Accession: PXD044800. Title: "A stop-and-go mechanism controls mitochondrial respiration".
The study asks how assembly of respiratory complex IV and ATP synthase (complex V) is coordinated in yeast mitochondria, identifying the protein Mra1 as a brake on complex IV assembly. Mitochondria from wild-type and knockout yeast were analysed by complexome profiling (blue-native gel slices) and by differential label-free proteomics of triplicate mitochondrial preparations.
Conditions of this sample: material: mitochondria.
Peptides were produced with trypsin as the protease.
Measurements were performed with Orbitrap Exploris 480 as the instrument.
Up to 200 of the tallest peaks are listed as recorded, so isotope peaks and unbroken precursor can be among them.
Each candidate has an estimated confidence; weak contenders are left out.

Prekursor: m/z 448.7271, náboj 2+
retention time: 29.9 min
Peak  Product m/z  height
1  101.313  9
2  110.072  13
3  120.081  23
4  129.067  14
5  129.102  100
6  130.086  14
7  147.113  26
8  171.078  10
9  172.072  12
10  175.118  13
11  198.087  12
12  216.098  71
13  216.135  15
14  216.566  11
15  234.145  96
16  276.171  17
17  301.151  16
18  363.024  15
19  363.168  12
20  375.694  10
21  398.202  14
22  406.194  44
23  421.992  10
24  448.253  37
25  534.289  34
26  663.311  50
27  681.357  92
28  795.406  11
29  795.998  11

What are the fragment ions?
129.10 y1-18, 234.15 y2, 681.36 y6, 216.10 b2, 663.31 b6, 406.19 y4, 534.29 y5, 147.11 y1, 120.08 imm(F), 276.17 internal-FK, 301.15 internal-KGD, 216.14 y2-18, 130.09 y1-17, 398.20 y7^2, 198.09 b2-18, 363.17 b3, 795.41 y7

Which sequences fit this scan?
TNFKGDSK
Assignment confidence: 0.99

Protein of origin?
Holocytochrome-c1 synthase (CYT2, Q00873), residues 138 to 145.